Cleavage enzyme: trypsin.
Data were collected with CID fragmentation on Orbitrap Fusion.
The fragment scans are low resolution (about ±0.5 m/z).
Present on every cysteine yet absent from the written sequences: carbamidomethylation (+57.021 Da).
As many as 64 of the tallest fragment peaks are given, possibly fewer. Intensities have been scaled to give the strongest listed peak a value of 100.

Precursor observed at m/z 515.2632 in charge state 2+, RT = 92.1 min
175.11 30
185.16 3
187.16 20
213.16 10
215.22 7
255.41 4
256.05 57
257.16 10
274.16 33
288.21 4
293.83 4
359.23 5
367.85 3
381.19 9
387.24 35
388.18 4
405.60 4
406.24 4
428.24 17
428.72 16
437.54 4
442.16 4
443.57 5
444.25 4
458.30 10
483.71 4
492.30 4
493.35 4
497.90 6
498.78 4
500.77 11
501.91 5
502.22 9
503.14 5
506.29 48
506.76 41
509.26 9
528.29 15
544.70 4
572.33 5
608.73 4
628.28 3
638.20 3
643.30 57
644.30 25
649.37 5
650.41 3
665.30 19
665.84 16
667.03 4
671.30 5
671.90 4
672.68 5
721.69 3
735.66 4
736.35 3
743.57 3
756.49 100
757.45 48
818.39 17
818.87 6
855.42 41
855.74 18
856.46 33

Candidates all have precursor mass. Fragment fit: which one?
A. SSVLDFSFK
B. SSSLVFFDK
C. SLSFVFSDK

A, that is, SSVLDFSFK.

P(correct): 0.99
Matched peaks:
ion	m/z
y3	381.19
y4	528.29
y5	643.30
y6	756.49
y7	855.42
y7^2	428.24
b2	175.11
b3	274.16
b4	387.24
b5	502.22
b6	649.37
b7	736.35
b3-18	256.05
a4	359.23
precursor-18^2	506.29
b4 13C	388.18
y5 13C	644.30
y6 13C	757.45